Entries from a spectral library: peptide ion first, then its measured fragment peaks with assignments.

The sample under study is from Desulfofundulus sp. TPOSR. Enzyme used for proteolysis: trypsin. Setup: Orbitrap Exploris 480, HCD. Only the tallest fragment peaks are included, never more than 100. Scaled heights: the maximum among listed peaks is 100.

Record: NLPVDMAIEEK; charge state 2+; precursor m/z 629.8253
200.140=100 a2
1031.512=85 y9
516.261=74 y9^2+
835.392=49 y7
601.351=34
169.135=26 int. PV-28
934.462=24 y8
514.231=21
129.103=18 y1-18
197.130=16 int. PV
228.136=16 b2
498.254=16
995.499=15
183.114=14
720.364=13 y6
312.157=11 int. PVD
136.077=10
589.322=10 y5
769.397=9
383.213=9
235.146=8
120.082=8
276.159=8 y2
756.356=8
227.104=8
455.255=7
155.119=7
553.319=7
627.324=7 int. PVDMAI
405.201=7 y3
382.210=7
387.192=7 y3-18
147.114=6 y1
400.222=6
325.190=6 b3
611.306=6
642.401=6
518.286=6 y4
110.072=5
612.320=5
1013.502=5 y9-18
886.425=5
898.436=5
181.133=5
371.167=5
318.111=5 int. DMA
200.164=5
339.820=5
439.244=5
258.147=4 y2-18
240.135=4
283.151=4
199.109=4
109.268=4
141.678=4
106.528=3
143.311=3
Estimated probability: 0.99

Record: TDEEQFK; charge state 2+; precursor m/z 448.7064
668.327=100
129.103=82 y1-18
795.353=41 y6
597.293=41
680.325=35 y5
101.071=35 Q immonium
129.066=29
369.226=27
147.114=27 y1
217.084=25 b2
173.094=25
767.401=24
136.077=23
189.089=23 a2
439.235=22
171.077=22
175.120=21
695.387=18
294.184=16 y2
228.136=16
723.379=16
319.199=16
434.230=14
143.119=14
183.114=13
248.162=13
350.137=12
551.283=12 y4
120.081=12 F immonium
329.148=12
110.072=12
607.308=11
130.087=11 y1-17
384.723=11
497.321=10
105.066=10
373.192=10
662.316=9 y5-18
102.055=9 E immonium
145.099=8
272.176=8
129.113=7
527.262=7
479.155=7
157.134=7
486.076=7
488.276=7
106.254=6
404.228=6 y3-18
430.715=6
Estimated probability: 0.99

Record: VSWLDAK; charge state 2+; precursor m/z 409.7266
719.376=100 y6
632.343=60 y5
218.151=39 y2
159.114=37 a2
446.263=35 y4
333.179=29 y3
159.093=26 W immonium
187.108=22 b2
274.120=20 int. SW
129.103=16 y1-18
132.103=14
233.151=13
147.114=11 y1
415.200=10 int. WLD
308.161=9 y5-17^2+
486.250=8
246.124=7 int. SW-28
701.369=7 y6-18
272.177=6 int. WL-28
502.232=6 int. SWLD
141.103=6
355.174=5 b3-18
704.361=5
200.141=4 y2-18
573.275=4
585.325=4
300.174=4 int. WL
518.285=4
373.175=4
120.082=4
398.173=3
387.203=3 int. SWL
130.087=3 y1-17
729.360=3
487.260=3
221.131=3
201.125=3 y2-17
170.062=3
187.088=3
472.245=3
215.141=3
615.325=3
244.130=2
130.066=2
315.171=2 y3-18
132.082=2
428.255=2 y4-18
111.092=2
458.251=2
557.329=2
229.120=2 int. LD
316.675=2 y5^2+
702.362=2
114.092=2
569.385=2
226.120=2
668.358=2
686.367=2
484.220=2
187.144=2
468.249=2
544.331=2
555.259=1
528.254=1
474.223=1
218.178=1
730.350=1
399.230=1
369.184=1
360.193=1 y6^2+
260.199=1
110.072=1
632.150=1
343.207=1
240.136=1
256.112=1 int. SW-18
456.212=1
343.694=1
459.266=1
614.326=1
559.317=1
380.166=1
706.385=1
115.051=1
460.190=1
255.150=1
587.316=1
456.296=1
558.343=1
545.272=1
541.314=1
322.994=1
Estimated probability: 0.99

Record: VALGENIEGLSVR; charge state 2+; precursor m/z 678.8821
1073.565=100 y10
660.371=75 y6
171.114=52 b2
887.500=51 y8
531.327=41 y5
1186.651=31 y11
773.454=28 y7
1016.539=23 y9
143.119=22 a2
361.222=17 y3
187.108=13 int. SV
593.829=10 y11^2+
414.200=9 int. LGEN
1257.693=7 y12
175.120=7 y1
157.134=6 int. AL-28
1056.544=6 y10-17
300.157=6 int. LGE
670.360=6 parent-17^2+
527.284=5
215.104=5
843.517=5
482.264=5
284.199=5 b3
239.178=5
909.992=5
474.306=5 y4
567.284=5 b6-17
842.518=5
584.307=4 b6
301.116=4 int. GEN
187.074=4 int. GE
499.290=4
199.182=4
357.178=4 int. ENI
229.157=4
1129.579=4
1055.554=4 y10-18
341.221=4 b4
642.360=4 y6-18
874.470=4
697.390=4 b7
227.178=4
371.195=3 int. ALGE
1005.587=3
119.290=3
242.152=3 int. ALG
870.475=3 y8-17
286.142=3
185.130=3 int. AL
470.262=3 b5
369.180=3
810.436=3
510.259=3
228.137=3 int. NI
274.190=3 y2
397.177=3
442.271=2 a5
539.288=2
999.514=2 y9-17
598.324=2
386.208=2
528.773=2 y10-17^2+
621.834=2
468.206=2
584.824=2 y11-18^2+
656.332=2
119.400=2
102.056=2 E immonium
183.114=2
901.434=2
783.440=2
171.133=2
129.103=2
343.204=2
998.547=2
565.788=2
1143.651=2
643.353=2 y6-17
652.370=2
581.301=2
119.278=2
1169.627=2 y11-17
669.883=2 parent-18^2+
696.330=1
549.270=1
200.140=1 int. NI-28
500.287=1
1128.607=1
826.418=1
270.181=1
629.353=1 y12^2+
452.256=1 b5-18
565.293=1
1084.541=1
1127.594=1
1168.631=1 y11-18
471.274=1
1142.645=1
159.077=1 int. GE-28
Estimated probability: 0.99

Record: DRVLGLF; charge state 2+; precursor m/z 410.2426
166.087=100 y1
626.401=91 a6
120.081=84 F immonium
541.312=84 b5
654.397=74 b6
484.292=10 b4
143.119=7
513.315=6 a5
255.112=6 b2-17
511.369=5
272.138=5 b2
654.536=5
120.092=5
371.206=4 b3
456.296=4 a4
279.172=4 y2
524.283=3 b5-17
426.283=3 int. RVLG
626.597=3
285.931=2
375.880=2
336.197=2 y3
289.098=2
160.624=2
541.234=2
Estimated probability: 0.98